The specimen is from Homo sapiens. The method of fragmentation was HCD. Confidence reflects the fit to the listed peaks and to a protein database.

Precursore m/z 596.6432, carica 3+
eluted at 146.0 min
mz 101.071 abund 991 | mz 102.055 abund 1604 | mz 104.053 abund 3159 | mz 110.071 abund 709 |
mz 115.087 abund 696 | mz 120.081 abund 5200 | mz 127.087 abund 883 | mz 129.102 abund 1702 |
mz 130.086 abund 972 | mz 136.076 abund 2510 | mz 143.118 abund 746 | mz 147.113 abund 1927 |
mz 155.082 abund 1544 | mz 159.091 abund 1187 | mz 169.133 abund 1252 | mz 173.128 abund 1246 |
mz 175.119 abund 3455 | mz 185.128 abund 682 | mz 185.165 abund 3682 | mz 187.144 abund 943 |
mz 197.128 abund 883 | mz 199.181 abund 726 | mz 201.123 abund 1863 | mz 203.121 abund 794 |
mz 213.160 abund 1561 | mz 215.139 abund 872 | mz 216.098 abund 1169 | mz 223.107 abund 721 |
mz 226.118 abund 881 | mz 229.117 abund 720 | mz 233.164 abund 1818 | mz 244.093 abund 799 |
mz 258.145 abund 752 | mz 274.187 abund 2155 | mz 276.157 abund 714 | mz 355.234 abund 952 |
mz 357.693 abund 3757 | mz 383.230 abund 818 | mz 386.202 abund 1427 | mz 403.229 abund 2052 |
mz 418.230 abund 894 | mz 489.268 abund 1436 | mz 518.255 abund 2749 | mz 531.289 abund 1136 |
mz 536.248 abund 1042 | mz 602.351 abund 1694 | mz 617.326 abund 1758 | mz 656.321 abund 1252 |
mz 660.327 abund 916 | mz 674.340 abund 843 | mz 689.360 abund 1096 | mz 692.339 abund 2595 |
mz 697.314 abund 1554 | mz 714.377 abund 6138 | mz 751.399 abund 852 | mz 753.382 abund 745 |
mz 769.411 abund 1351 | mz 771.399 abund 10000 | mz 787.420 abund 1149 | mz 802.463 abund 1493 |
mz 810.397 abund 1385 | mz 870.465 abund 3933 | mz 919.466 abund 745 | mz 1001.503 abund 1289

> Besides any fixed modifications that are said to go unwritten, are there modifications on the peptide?
No, nothing to report.

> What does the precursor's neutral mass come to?
1786.908 Da = 3 × (m/z − 1.00728).

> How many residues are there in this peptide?
It has 17 residues.

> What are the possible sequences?
IVDTGTSLMVGPVDEVR
Assignment confidence: 99%

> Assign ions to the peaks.
175.119 y1
274.187 y2
403.229 y3
518.255 y4
617.326 y5
714.377 y6
357.693 y6^2
771.399 y7
386.202 y7^2
870.465 y8
1001.503 y9
213.160 b2
674.340 b7
787.420 b8
753.382 y7-H2O
656.321 b7-H2O
769.411 b8-H2O
185.165 a2
127.087 int(GP-CO)
155.082 int(GP)
169.133 int(PV-CO)
173.128 int(SL-CO)
197.128 int(PV)
201.123 int(SL)
229.117 int(EV)
102.055 imm. E
104.053 imm. M